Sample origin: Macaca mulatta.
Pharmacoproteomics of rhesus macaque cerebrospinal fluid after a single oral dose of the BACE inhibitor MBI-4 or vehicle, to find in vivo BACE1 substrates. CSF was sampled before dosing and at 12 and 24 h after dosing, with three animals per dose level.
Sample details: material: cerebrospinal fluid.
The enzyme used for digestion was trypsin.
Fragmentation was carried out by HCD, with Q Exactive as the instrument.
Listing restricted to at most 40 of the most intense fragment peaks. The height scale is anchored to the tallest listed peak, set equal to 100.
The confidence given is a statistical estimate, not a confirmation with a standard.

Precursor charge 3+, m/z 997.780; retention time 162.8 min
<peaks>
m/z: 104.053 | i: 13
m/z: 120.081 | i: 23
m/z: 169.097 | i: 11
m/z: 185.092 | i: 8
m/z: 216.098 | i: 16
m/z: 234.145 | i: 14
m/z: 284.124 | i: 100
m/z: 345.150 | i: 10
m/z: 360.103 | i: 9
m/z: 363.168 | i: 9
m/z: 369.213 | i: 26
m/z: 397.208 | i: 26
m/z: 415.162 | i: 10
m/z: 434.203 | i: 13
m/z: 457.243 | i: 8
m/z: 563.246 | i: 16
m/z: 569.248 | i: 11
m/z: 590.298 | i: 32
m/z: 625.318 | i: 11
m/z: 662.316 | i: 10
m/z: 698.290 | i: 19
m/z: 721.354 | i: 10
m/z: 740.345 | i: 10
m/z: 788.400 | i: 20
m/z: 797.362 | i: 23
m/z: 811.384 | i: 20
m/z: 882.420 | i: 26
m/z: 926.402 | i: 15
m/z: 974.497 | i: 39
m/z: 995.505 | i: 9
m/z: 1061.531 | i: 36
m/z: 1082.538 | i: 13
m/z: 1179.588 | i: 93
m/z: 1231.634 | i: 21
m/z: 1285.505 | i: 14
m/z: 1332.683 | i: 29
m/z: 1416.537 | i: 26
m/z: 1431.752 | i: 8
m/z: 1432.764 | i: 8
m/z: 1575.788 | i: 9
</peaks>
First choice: SHC[Carbamidomethyl]LAEVEN[Deamidated]DEMPADLPSLAADYVESK
Probability: 0.95
Modified residues: carbamidomethylation on C3 and deamidation on N9 | Cleavages seen: 14 of 26 | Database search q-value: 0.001 | Measured neutral mass: 2990.318 Da | Residues the ladder does not order: S1-A5, N9-E11, P13-L16, Y23-E25, S26-K27
Interpreted peaks:
284.124: internal PAD
1179.588: y11
590.298: y11++
1416.537: b12
882.420: y8
397.208: internal PADL
369.213: internal PSLA
797.362: b7
788.400: y15++
811.384: y7
698.290: b6
926.402: b8
1285.505: b11
234.145: y2
104.053: imm M
1082.538: y10
169.097: internal PA
625.318: y5
569.248: b5
415.162: internal MPAD
740.345: y6
995.505: y9
360.103: internal EN[Deamidated]D
1575.788: y15
185.092: internal PS